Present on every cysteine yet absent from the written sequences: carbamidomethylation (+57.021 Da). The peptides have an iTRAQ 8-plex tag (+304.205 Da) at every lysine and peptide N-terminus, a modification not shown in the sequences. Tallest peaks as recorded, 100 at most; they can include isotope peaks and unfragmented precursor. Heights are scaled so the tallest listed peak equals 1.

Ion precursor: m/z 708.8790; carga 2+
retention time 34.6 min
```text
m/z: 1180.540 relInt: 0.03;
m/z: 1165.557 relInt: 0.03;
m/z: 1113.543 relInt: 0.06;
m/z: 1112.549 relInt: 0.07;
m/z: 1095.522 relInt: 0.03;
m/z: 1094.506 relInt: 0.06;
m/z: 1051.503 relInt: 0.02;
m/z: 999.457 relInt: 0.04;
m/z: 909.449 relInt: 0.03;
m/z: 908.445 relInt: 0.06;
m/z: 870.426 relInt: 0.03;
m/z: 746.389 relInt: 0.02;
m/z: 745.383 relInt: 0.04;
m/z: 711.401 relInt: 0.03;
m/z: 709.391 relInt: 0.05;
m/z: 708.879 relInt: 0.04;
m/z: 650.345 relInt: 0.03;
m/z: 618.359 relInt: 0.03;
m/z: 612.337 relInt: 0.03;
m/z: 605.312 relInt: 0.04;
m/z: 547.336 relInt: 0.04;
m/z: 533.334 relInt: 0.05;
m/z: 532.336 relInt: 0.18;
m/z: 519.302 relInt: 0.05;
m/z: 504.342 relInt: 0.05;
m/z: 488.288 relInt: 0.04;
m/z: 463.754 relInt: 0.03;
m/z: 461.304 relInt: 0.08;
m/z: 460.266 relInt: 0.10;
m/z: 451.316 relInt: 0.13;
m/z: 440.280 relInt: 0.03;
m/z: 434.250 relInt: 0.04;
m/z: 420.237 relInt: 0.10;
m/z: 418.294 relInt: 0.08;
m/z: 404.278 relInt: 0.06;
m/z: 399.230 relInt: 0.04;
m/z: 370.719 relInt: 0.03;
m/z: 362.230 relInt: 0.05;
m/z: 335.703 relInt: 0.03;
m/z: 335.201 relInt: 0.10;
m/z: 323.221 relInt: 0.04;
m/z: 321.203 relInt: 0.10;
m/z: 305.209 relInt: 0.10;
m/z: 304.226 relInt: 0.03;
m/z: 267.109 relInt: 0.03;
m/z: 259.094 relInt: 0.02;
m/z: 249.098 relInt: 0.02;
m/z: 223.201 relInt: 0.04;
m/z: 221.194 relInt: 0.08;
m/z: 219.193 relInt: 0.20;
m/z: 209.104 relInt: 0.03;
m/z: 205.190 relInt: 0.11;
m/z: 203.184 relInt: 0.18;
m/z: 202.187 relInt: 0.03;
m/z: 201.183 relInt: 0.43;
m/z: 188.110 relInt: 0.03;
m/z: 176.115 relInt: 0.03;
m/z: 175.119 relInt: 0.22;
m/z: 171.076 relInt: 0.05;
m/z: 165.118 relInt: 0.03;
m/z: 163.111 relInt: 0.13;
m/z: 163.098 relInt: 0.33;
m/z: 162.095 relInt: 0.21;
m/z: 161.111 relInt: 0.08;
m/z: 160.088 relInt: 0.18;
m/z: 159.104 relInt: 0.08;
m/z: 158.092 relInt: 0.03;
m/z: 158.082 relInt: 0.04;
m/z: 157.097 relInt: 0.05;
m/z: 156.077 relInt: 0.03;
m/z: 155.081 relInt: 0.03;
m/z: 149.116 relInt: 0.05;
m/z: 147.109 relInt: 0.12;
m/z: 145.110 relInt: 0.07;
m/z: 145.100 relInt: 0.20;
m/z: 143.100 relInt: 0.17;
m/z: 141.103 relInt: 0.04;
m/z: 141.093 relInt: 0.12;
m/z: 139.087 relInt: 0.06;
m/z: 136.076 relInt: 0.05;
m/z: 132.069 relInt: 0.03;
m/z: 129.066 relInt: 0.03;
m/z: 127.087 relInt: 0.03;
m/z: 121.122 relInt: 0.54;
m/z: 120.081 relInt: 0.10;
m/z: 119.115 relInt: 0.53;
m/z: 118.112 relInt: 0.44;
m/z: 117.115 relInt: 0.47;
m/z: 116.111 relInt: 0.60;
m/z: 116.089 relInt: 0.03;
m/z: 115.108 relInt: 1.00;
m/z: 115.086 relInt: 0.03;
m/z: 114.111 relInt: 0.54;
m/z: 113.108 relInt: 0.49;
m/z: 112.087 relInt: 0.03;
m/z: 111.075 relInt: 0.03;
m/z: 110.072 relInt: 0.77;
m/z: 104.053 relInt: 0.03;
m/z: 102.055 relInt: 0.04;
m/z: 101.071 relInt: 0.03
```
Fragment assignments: 175.119 [y1]; 460.266 [y3]; 870.426 [y7]; 999.457 [y8]; 418.294 [b1]; 547.336 [b2]; 158.092 [y1-NH3]; 708.879 [parent²⁺]; 102.055 [imm E]; 110.072 [imm H]; 112.087 [imm R-NH3]; 305.209 [cleaved tag]; 113.108 [reporter]; 114.111 [reporter]; 115.108 [reporter]; 116.111 [reporter]; 117.115 [reporter]; 118.112 [reporter]; 119.115 [reporter]; 121.122 [reporter]; 111.075 [imm H+i]
Plausible peptides:
#1 LEAHSDWVR [high, 90%]
Calculated monoisotopic mass: 1415.7464 Da | Precursor error: -2.1 ppm | Share of listed intensity explained: 53% | Source protein: Protein SEC13 homolog (SEC13, P55735) | Organism: Homo sapiens | Neutral mass: 1415.743 Da

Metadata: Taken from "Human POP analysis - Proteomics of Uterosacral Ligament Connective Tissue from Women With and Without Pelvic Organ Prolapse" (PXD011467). Biological source: Homo sapiens. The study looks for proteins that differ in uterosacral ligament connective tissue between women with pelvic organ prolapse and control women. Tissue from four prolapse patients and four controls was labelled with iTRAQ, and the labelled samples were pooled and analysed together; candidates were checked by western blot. Sample conditions: material: uterosacral ligament connective tissue. Digestion was done with trypsin. Which instrument? Q Exactive.